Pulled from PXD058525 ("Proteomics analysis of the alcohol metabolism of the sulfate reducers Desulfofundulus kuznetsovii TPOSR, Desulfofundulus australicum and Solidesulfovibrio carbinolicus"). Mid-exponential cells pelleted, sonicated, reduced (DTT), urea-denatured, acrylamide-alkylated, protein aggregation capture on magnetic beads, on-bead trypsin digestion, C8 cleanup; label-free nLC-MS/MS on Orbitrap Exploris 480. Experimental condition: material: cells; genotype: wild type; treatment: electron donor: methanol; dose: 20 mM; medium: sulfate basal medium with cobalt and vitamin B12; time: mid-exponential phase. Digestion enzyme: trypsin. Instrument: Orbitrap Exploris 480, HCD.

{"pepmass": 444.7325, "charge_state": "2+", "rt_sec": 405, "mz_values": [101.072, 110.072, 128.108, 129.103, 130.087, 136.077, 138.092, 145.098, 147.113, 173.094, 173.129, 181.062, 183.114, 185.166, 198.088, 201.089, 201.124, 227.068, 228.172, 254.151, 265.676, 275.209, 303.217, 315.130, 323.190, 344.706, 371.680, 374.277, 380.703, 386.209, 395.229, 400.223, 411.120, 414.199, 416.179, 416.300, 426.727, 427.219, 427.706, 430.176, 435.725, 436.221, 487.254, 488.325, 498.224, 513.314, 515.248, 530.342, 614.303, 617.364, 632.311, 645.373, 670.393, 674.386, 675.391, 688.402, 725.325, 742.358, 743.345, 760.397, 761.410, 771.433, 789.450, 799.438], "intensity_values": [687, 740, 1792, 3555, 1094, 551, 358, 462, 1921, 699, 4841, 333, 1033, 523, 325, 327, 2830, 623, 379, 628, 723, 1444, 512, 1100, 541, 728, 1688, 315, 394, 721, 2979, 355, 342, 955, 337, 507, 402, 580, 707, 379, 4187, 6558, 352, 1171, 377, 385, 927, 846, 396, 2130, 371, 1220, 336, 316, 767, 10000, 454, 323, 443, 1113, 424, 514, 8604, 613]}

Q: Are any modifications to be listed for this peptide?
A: The answer is no.

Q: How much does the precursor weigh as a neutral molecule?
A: With 1.00728 as the proton mass, (m/z − 1.00728) × 2 = 887.450 Da.

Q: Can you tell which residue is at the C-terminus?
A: Lysine (K).

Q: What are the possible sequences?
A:
#1 QDDNLRK: near certain

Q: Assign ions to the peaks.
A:
- a1, 101.072
- y1-H2O, 129.103
- y1-NH3, 130.087
- y1, 147.113
- b2-NH3, 227.068
- y4(2+), 265.676
- y2, 303.217
- y5(2+), 323.190
- b6(2+), 371.680
- y6(2+), 380.703
- y3, 416.300
- p-H2O(2+), 435.725
- p-NH3(2+), 436.221
- y4-NH3, 513.314
- y4, 530.342
- y5, 645.373
- b6-NH3, 725.325
- b6, 742.358
- y6, 760.397
Apparently also in the isolation window: VTAENVKK/2 at m/z 444.76, with b2 201.124, y2 275.209, y3 374.277, y4 488.325, b5 515.248, y5 617.364, y6 688.402, y7 789.450